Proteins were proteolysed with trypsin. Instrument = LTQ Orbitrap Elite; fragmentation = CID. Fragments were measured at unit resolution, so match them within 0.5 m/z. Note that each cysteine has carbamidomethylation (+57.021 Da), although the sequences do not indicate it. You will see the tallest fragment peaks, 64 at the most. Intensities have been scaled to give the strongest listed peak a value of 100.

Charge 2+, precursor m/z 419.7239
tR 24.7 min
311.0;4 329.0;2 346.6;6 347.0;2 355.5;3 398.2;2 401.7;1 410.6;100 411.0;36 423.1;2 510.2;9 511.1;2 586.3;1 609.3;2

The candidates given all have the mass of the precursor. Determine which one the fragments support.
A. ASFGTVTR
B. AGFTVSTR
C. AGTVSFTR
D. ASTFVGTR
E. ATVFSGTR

Chosen: C (AGTVSFTR).

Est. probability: 0.99
Fragment matches: 311.0 [b4-H2O], 329.0 [b4], 346.6 [y6-H2O(2+)], 355.5 [y6(2+)], 410.6 [p-H2O(2+)], 423.1 [y3], 510.2 [y4], 511.1 [y4+i]